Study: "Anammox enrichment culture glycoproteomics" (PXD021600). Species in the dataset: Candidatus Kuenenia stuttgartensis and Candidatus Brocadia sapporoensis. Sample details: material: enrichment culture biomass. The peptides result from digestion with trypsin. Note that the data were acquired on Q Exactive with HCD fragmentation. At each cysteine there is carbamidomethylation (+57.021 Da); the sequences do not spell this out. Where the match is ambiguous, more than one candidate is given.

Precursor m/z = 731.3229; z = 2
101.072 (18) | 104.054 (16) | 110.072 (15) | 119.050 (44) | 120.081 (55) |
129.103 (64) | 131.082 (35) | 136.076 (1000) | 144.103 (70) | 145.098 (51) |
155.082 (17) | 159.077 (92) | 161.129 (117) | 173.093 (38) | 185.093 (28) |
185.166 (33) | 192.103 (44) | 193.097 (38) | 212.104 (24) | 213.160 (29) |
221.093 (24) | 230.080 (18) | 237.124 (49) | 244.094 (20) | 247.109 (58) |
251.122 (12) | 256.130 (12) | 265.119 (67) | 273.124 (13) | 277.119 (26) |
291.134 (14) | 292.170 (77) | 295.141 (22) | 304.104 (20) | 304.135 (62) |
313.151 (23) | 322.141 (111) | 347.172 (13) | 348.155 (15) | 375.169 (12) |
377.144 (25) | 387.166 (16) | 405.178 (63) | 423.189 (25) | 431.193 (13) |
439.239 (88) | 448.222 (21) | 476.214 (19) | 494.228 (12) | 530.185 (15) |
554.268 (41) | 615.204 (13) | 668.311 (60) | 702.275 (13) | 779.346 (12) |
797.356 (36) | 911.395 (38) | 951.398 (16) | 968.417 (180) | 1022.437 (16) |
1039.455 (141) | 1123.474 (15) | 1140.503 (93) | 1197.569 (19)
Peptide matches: no reliable match
Precursor neutral mass: 1460.631 Da